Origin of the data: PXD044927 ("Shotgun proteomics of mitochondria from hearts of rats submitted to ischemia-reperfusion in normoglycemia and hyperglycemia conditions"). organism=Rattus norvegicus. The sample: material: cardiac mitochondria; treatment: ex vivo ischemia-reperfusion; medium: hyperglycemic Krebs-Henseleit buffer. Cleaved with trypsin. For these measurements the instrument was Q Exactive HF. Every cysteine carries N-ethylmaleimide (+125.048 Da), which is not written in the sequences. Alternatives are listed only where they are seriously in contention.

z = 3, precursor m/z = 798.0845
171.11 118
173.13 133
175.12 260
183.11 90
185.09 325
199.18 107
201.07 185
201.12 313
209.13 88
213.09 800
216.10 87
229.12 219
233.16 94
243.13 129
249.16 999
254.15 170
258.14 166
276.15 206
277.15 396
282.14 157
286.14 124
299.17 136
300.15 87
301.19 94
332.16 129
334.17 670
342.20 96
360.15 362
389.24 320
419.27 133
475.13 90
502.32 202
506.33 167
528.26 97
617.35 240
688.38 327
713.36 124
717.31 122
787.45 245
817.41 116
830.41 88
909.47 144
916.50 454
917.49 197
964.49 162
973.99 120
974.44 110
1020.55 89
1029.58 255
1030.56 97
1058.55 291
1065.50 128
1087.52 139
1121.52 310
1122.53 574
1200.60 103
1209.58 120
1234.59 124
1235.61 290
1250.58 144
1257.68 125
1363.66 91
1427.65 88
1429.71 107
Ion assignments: 276.15 y2 | 389.24 y3 | 502.32 y4 | 617.35 y5 | 688.38 y6 | 787.45 y7 | 916.50 y8 | 1029.58 y9 | 1257.68 y11 | 909.47 y15++ | 1058.55 y18++ | 277.15 b2 | 334.17 b3 | 1250.58 b10 | 1363.66 b11 | 258.14 y2-H2O | 964.49 y16-H2O++ | 249.16 a2 | 171.11 GI internal | 201.12 DL-CO internal | 229.12 DL internal | 243.13 LE internal | 282.14 EVA-H2O internal | 286.14 VAD internal | 299.17 GIQ internal | 300.15 EVA internal | 342.20 DLL internal
Call: LYGIQGFCKDLLEVADILEK
Conf.: 99%
PTMs: only the fixed ones | Mass error: -3.3 ppm | Matched intensity: 51% | Backbone bonds with an ion: 13 of 19 | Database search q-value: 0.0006 | Protein match: GrpE protein homolog 1, mitochondrial (Grpel1, P97576) | Protein positions: 101-120 | Protein's organism: Rattus norvegicus | Observed mass: 2391.232 Da | Order not fixed by the main ion series: L1-Y2, I4-Q5, G6-K9, E19-K20